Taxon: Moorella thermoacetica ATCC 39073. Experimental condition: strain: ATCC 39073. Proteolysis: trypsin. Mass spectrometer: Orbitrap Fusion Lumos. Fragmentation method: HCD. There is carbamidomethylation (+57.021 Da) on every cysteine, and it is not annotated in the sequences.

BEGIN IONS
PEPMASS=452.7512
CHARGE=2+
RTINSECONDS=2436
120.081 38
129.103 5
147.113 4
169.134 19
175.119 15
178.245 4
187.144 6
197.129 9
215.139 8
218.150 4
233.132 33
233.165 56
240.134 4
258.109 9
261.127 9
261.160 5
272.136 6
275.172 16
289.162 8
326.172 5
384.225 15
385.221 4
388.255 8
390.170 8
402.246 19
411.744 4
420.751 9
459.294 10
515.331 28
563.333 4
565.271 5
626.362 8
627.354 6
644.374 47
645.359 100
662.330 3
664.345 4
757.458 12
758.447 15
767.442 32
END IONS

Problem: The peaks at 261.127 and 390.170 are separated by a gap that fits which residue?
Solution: A residue mass of 129.043, that of glutamate (E), matches the observed gap of 129.043.

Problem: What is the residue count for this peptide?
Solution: Number of residues: 7.

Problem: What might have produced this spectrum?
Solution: M[Oxidation]LEILNR (confident)

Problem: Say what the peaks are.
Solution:
* 175.119 = y1
* 289.162 = y2
* 402.246 = y3
* 515.331 = y4
* 644.374 = y5
* 757.458 = y6
* 261.127 = b2
* 390.170 = b3
* 272.136 = y2-NH3
* 385.221 = y3-NH3
* 626.362 = y5-H2O
* 197.129 = b2-CH4SO
* 326.172 = b3-CH4SO
* 233.132 = a2
* 420.751 = parent-CH4SO++
Probably co-isolated: FIGEALGAK (2+), giving y1 147.113, y2 218.150, b2 261.160, y3 275.172, y4 388.255, y5 459.294, y7 645.359, y8 758.447